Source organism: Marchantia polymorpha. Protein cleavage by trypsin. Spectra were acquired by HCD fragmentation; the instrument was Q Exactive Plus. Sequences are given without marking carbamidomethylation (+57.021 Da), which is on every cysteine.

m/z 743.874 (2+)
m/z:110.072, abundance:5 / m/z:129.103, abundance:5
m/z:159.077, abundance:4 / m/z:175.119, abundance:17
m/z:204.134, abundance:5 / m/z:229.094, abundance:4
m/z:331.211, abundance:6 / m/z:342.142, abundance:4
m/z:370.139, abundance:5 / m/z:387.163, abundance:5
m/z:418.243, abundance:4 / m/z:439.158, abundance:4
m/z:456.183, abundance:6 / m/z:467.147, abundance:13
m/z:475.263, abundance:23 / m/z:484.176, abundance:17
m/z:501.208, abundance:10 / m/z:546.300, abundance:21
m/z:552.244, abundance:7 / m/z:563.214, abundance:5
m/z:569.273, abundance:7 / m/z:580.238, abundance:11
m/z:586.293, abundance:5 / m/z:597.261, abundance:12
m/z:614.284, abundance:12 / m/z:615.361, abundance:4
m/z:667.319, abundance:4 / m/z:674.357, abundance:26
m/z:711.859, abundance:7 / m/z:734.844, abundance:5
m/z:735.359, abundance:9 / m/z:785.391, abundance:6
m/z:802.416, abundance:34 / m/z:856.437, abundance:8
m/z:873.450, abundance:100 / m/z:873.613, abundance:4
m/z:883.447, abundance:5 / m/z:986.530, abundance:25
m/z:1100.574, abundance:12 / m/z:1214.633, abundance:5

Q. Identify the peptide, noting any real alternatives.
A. TGNNNIAQQAGSGVR (99%)

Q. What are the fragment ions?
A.
b2: 159.08
y1: 175.12
int NN: 229.09
y3: 331.21
b4-NH3: 370.14
b4: 387.16
y4: 418.24
y5: 475.26
b5-NH3: 484.18
b5: 501.21
y6: 546.30
a6: 586.29
b6-NH3: 597.26
b6: 614.28
b7-H2O: 667.32
y7: 674.36
p-NH3²⁺: 735.36
y8-NH3: 785.39
y8: 802.42
y9-NH3: 856.44
y9: 873.45
y10: 986.53
y11: 1100.57
y12: 1214.63